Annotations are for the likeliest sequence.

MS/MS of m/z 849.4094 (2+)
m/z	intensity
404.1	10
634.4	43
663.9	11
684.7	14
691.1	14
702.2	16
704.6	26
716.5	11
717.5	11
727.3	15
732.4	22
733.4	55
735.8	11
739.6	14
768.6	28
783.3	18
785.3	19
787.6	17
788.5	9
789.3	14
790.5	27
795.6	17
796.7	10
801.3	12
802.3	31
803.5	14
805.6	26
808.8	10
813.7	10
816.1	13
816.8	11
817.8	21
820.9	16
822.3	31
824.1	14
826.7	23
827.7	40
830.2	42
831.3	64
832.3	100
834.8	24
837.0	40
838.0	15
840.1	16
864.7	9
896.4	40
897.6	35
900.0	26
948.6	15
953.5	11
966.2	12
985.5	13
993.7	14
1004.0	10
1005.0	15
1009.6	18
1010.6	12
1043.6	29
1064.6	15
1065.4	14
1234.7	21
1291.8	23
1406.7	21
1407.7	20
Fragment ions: 733.4 (y6) | 634.4 (y5) | 896.4 (y7) | 802.3 (b7) | 1291.8 (y11) | 1406.7 (y12) | 1234.7 (y10) | 1407.7 (y12 isotope) | 785.3 (b7-NH3) | 1009.6 (y8) | 1064.6 (b9) | 803.5 (b7 isotope) | 739.6 (y13²⁺) | 1010.6 (y8 isotope) | 716.5 (y6-NH3) | 404.1 (y3)
Ranked matches:
1. (+57.02)-YADGPQLYVTEQTR | 75%

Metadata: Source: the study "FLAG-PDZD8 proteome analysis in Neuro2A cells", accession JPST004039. The sample was prepared from Mus musculus. Sample details: strain: Neuro2A; material: cells; extract: anti-FLAG immunoprecipitate. The digestion used trypsin. The experiment used LTQ Orbitrap as its mass spectrometer. Fragments were measured at unit resolution, so match them within 0.5 m/z.